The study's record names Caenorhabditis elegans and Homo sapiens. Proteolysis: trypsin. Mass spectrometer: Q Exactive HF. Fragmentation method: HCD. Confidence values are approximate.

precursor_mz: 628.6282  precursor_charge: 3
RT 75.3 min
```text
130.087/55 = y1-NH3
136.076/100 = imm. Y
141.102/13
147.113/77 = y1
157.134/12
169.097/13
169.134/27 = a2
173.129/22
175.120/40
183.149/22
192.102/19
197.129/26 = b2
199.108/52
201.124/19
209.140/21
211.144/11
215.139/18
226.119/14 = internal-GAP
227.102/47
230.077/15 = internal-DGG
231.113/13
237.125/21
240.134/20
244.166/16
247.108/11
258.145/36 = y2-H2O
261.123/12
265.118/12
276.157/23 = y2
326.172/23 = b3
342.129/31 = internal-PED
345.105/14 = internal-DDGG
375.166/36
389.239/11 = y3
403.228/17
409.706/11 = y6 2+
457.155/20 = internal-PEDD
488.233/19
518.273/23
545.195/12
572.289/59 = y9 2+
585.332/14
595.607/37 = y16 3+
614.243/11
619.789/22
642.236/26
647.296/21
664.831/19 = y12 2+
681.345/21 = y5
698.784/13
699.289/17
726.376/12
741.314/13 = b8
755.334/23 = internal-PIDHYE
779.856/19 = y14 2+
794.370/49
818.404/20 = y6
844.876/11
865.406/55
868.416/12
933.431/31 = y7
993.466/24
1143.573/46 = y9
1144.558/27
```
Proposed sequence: VPEDDGGAPIDHYEIEK
Confidence: 99%
Modifications: none | Formula: C82H122N20O31 | Theoretical neutral mass: 1882.8585 Da | Error: +2.3 ppm | Explained intensity: 48% | Cleavages seen: 11 of 16 | Protein match: Twitchin (unc-22, Q23551) | Residues: 2503-2519 | Protein's organism: Caenorhabditis elegans | Residues whose order the peaks leave open: G6-A8, P9-I10, Y13-E14